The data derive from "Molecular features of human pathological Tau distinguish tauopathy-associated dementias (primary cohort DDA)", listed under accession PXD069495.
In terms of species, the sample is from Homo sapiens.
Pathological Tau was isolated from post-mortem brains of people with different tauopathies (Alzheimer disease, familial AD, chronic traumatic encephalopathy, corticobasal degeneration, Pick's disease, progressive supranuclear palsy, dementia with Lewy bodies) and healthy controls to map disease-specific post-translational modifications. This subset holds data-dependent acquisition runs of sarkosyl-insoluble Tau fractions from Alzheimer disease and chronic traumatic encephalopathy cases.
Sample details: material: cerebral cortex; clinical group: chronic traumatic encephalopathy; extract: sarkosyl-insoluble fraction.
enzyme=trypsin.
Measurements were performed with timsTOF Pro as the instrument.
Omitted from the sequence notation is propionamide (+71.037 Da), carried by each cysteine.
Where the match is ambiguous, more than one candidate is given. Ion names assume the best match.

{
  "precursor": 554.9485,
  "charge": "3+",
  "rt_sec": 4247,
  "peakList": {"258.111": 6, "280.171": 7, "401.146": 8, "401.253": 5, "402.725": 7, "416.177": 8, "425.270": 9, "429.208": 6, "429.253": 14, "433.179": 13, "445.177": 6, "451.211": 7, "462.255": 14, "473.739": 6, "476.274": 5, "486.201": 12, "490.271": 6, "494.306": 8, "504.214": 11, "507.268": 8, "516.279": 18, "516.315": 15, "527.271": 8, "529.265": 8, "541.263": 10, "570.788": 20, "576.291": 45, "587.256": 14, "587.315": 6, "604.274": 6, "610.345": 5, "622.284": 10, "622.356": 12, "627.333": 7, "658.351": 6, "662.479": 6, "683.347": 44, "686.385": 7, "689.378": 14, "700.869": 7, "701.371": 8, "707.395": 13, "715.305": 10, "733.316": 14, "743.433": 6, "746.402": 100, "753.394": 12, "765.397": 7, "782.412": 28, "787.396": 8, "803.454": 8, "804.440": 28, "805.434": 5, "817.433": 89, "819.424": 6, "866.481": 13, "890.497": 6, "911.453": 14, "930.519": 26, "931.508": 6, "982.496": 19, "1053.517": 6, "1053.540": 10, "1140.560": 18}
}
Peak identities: 462.255 [y3], 576.291 [y4], 689.378 [y5], 746.402 [y6], 817.433 [y7], 930.519 [y8], 433.179 [b4], 504.214 [b5], 733.316 [b7], 486.201 [b5-H2O], 587.256 [b6-H2O], 715.305 [b7-H2O], 416.177 [internal DATQ]
Possible peptides:
* SVMDATQIAGLNCLR (confidence 99%)
Mods: only the fixed ones; Monoisotopic mass: 1661.8229 Da; Precursor mass error: +0.5 ppm; Share of listed intensity explained: 41%; Bond coverage: 8 of 14; Protein match: Heat shock 70 kDa protein 4 (HSPA4, P34932); Position in protein: 155-169